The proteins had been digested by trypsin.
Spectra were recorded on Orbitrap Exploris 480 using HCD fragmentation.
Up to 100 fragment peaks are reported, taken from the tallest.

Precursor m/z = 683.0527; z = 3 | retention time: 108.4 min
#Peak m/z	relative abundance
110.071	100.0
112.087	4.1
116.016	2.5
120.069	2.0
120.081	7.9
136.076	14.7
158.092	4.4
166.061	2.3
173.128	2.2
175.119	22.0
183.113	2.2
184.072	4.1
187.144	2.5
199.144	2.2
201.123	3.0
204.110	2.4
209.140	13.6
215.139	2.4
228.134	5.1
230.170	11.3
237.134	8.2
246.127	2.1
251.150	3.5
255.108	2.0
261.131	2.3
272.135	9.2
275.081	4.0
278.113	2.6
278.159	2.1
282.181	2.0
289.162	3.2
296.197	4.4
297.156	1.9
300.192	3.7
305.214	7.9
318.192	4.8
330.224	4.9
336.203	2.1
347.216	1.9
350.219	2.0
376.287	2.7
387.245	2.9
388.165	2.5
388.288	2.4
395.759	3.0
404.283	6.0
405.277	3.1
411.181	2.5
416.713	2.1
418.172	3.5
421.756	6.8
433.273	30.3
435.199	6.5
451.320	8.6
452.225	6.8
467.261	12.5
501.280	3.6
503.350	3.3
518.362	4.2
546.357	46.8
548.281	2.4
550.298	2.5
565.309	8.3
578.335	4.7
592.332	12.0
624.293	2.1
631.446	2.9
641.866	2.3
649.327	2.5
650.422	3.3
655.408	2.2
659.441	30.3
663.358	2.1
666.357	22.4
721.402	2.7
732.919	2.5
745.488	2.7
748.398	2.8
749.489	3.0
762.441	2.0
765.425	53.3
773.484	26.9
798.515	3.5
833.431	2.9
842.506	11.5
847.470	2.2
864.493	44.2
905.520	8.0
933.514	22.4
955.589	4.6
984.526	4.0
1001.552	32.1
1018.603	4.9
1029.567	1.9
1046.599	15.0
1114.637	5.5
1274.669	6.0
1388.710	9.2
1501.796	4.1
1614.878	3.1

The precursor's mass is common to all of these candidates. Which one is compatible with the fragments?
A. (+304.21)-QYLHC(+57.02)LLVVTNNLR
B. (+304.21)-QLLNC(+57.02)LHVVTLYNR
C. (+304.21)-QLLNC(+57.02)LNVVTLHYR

B, i.e. (+304.21)-QLLNC(+57.02)LHVVTLYNR. In terms of matched b and y ions, the counts are 3 for A, 22 for B and 14 for C.

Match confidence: very strong
Peak identities: 110.071 imm. H | 765.425 y6 | 546.357 b2 | 864.493 y7 | 1001.552 y8 | 433.273 b1 | 659.441 b3 | 773.484 b4 | 666.357 y5 | 933.514 b5 | 175.119 y1 | 1046.599 b6 | 136.076 imm. Y | 209.140 internal HV-CO | 592.332 b7 2+ | 1388.710 y11 | 272.135 y2-NH3 | 565.309 y4 | 237.134 internal HV | 905.520 a5 | 305.214 tag ion | 452.225 y3 | 435.199 y3-NH3 | 1274.669 y10 | 1114.637 y9 | 228.134 internal LN | 1018.603 a6 | 158.092 y1-NH3 | 518.362 a2 | 1501.796 y12 | 112.087 imm. R-NH3 | 275.081 internal NC(+57.02) | 984.526 y8-NH3 | 300.192 internal VVT | 501.280 y8 2+ | 251.150 internal LH | 289.162 y2 | 1614.878 y13 | 405.277 a1 | 201.123 internal VT | 631.446 a3 | 748.398 y6-NH3 | 745.488 a4 | 278.113 internal YN | 411.181 internal C(+57.02)LH | 388.165 internal LNC(+57.02) | 732.919 b10-H2O 2+ | 649.327 y5-NH3 | 187.144 internal TL-CO | 548.281 y4-NH3 | 215.139 internal TL | 641.866 b8 2+ | 183.113 internal VT-H2O | 173.128 internal VT-CO | 199.144 internal VV | 847.470 y7-NH3 | 336.203 internal HVV | 282.181 internal VVT-H2O | 350.219 internal LHV | 1029.567 b6-NH3